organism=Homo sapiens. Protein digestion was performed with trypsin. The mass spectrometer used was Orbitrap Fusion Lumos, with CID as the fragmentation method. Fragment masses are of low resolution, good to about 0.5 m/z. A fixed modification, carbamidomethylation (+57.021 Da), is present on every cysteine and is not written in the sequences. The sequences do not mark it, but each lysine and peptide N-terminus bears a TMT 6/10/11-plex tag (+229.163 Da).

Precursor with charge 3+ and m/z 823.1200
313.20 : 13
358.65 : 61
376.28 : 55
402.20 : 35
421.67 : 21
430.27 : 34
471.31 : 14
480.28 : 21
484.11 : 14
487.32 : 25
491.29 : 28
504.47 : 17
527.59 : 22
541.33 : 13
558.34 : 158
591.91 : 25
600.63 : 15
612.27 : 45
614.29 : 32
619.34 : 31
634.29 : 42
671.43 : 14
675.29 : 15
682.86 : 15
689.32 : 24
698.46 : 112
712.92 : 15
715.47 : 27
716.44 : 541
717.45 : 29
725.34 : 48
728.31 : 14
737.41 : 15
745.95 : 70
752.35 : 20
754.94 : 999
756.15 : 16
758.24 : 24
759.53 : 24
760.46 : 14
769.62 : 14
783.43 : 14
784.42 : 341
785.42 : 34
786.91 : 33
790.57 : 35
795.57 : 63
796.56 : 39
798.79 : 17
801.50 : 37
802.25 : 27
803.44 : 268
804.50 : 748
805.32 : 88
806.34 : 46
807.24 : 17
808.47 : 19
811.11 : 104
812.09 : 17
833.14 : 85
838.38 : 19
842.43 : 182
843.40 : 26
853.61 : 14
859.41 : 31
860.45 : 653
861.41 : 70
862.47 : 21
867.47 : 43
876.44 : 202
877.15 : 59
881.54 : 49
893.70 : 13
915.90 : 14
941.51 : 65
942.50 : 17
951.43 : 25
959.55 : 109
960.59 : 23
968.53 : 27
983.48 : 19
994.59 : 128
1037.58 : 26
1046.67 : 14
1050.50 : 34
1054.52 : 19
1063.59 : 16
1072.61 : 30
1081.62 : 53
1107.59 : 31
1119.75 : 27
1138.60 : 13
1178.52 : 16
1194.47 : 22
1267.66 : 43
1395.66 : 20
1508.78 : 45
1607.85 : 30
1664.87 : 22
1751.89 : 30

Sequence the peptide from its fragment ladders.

The neutral mass is 2466.338 Da for the 3+ precursor at m/z 823.1200.

y series read C-terminus first; origin at water plus a proton (19.018):
y1 376.28: +357.26 = K(+229.16)
y2 491.29: +115.01 = D
y3 619.34: +128.05 = Q
y4 716.44: +97.10 = P
y5 803.44: +87.00 = S
y6 860.45: +57.01 = G
y7 959.55: +99.10 = V
y8 1072.61: +113.06 = L/I
Interval from the last y ion to the full peptide (MH+): 1394.74 = an unresolved gap

b-ion series, N-terminus onward, starting at 1.007 (a proton):
b2 430.27: +429.26 = possibly A + E, or L/I + S, or T + V, after taking off the terminal +229.16 (order not shown)
b3 487.32: +57.05 = G
b4 558.34: +71.02 = A
b6 784.42: +226.08 = possibly E + P, or L/I + L/I (order not shown)
b7 881.54: +97.12 = P
b8 994.59: +113.05 = L/I
b9 1081.62: +87.03 = S
b10 1138.60: +56.98 = G
b11 1267.66: +129.06 = E
b13 1508.78: +241.12 = possibly L/I + Q (order not shown)
b14 1607.85: +99.07 = V
b15 1664.87: +57.02 = G
b16 1751.89: +87.02 = S

From b 1267.66, y 1072.61 and the neutral mass: 128.08 = Q

Sequence with mass gaps: {429.26}GA{226.08}PLSGEQLVGSPQDK. Leu and Ile weigh the same, so both are written L.

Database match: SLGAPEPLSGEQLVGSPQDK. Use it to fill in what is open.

Gap 429.26 -> [TMT6plex]-SL (429.279)
Gap 226.08 -> PE (226.095)
Total: 2466.337 Da calculated, 2466.338 Da from the precursor.

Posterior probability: 99%
Peak annotations:
376.28: y1
491.29: y2
619.34: y3
716.44: y4
803.44: y5
860.45: y6
959.55: y7
480.28: y7^2
1072.61: y8
430.27: b2
487.32: b3
558.34: b4
784.42: b6
881.54: b7
994.59: b8
1081.62: b9
1138.60: b10
1267.66: b11
634.29: b11^2
1508.78: b13
754.94: b13^2
1607.85: b14
804.50: b14^2
1664.87: b15
833.14: b15^2
1751.89: b16
876.44: b16^2
941.51: y7-H2O
689.32: b12-H2O^2
745.95: b13-H2O^2
795.57: b14-H2O^2
867.47: b16-H2O^2
1037.58: b19-H2O^2
698.46: b12^2 or y4-H2O
842.43: y14^2 or y6-H2O
717.45: y4 M+1
861.41: y6 M+1
942.50: y7-H2O M+1
960.59: y7 M+1